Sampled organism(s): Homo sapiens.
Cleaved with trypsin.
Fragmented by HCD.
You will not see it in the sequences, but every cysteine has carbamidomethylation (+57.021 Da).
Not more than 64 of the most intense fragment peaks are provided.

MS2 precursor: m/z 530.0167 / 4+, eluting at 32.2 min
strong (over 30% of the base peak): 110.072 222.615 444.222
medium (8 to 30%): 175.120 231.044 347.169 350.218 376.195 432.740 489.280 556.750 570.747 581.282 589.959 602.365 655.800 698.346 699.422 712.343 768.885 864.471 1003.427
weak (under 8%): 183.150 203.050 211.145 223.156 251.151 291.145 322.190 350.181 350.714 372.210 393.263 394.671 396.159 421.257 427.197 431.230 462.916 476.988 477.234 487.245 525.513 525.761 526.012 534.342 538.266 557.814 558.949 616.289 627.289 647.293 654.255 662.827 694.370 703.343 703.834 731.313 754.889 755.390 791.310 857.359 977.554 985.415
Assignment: [Acetyl]-GLHHEDGSQHIGLLHPGDR
Estimated probability: 0.99
Not ruled out: -
Error: +8.4 ppm
Cleavages seen: 15 of 18
Source protein: tRNA-splicing endonuclease subunit Sen2 (TSEN2, Q8NCE0)
Protein positions: 233-251
Fragment matches: y1 (175.12); y3 (347.17); y4 (444.22); y4^2+ (222.62); y5 (581.28); y5^2+ (291.15); y6 (694.37); y8 (864.47); y8^2+ (432.74); y9 (977.55); y9^2+ (489.28); y10^2+ (557.81); y10^3+ (372.21); y13^3+ (462.92); y16^3+ (589.96); y17^4+ (476.99); b3 (350.18); b4 (487.25); b5 (616.29); b6 (731.31); b7^2+ (394.67); b9 (1003.43); b10^2+ (570.75); b11^2+ (627.29); b12^2+ (655.80); b13^2+ (712.34); b14^2+ (768.89); y4-17 (427.20); b8-18 (857.36); b9-18 (985.42); b12-17^2+ (647.29); b13-18^2+ (703.34); b13-17^2+ (703.83); a3 (322.19); precursor-18^4+ (525.51); precursor-17^4+ (525.76); int(LH-28) (223.16); int(LH) (251.15); int(HIGL) (421.26); immonium H (110.07); y17^4+ 13C (477.23); precursor-17^4+ 13C (526.01)